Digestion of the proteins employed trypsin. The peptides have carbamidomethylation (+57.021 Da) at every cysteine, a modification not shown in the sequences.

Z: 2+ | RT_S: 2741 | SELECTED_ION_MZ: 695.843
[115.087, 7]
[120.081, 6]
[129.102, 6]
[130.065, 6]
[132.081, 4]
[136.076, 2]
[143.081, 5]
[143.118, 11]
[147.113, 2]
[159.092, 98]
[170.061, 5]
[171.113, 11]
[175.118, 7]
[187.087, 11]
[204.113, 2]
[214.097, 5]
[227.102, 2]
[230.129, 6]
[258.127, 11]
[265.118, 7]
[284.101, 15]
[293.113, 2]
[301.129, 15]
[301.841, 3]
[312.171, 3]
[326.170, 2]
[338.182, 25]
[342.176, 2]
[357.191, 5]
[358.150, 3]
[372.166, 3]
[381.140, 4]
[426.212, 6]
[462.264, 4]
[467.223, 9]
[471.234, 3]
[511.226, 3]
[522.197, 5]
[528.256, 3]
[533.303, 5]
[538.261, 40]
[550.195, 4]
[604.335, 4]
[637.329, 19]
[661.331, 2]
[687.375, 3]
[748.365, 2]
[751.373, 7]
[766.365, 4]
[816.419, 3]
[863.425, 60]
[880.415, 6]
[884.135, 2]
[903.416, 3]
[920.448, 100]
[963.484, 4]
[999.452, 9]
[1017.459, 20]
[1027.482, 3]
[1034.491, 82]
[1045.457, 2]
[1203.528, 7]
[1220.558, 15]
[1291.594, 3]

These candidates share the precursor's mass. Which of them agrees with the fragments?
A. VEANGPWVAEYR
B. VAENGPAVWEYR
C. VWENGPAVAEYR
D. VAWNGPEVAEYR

VAWNGPEVAEYR, labeled D.

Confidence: 99%
Peak annotations: 136.076: immonium Y, 143.118: a2, 159.092: immonium W, 171.113: b2, 175.118: y1, 227.102: PE internal, 265.118: EY-CO internal, 293.113: EY internal, 301.129: WN internal, 326.170: PEV internal, 338.182: y2, 357.191: b3, 358.150: WNG internal, 372.166: AWN internal, 467.223: y3, 471.234: b4, 511.226: b5-NH3, 528.256: b5, 538.261: y4, 637.329: y5, 748.365: y6-H2O, 766.365: y6, 863.425: y7, 903.416: y8-NH3, 920.448: y8, 1017.459: y9-NH3, 1034.491: y9, 1203.528: y10-NH3, 1220.558: y10, 1291.594: y11